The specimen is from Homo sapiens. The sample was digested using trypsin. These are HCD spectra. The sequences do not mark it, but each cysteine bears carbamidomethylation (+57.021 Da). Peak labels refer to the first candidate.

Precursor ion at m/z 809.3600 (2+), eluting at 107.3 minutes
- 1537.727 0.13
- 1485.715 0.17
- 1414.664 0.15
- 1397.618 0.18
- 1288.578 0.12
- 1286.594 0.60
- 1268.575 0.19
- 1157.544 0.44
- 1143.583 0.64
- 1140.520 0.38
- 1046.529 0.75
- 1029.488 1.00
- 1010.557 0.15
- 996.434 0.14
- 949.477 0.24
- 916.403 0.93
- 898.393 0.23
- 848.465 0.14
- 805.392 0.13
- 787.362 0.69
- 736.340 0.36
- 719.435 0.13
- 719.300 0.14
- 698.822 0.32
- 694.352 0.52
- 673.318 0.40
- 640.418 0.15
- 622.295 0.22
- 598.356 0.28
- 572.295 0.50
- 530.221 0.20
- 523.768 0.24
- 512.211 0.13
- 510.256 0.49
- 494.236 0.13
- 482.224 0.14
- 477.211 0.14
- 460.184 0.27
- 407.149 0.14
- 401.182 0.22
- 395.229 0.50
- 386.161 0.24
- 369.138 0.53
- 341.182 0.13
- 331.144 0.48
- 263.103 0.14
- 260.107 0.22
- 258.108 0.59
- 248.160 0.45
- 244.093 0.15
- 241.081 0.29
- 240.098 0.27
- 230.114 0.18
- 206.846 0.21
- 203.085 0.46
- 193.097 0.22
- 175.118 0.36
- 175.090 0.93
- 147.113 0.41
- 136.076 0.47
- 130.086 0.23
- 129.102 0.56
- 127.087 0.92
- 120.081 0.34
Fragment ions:
- imm(F), 120.081
- y1-18, 129.102
- y1-17, 130.086
- imm(Y), 136.076
- y1, 147.113
- a2, 175.090
- b2, 203.085
- int. QE-28, 230.114
- int. QE-18, 240.098
- int. EN, 244.093
- y2, 248.160
- int. QE, 258.108
- int. MQ, 260.107
- int. DF, 263.103
- b3, 331.144
- y3, 395.229
- b4, 460.184
- y4, 510.256
- y5, 673.318
- y11-18^2+, 698.822
- y6, 787.362
- y7-18, 898.393
- y7, 916.403
- y8, 1029.488
- y9-17, 1140.520
- y9, 1157.544
- y10-18, 1268.575
- y10, 1286.594
- y11-17, 1397.618
ID: AMQEQLENYDFTK picked at isotope +1
Est. probability: 90%
Formula: C70H105N17O25S
Explained intensity: 57%
Protein's organism: Homo sapiens
Precursor neutral mass: 1616.705 Da (M+1 peak)
Order taken from the database: A1-M2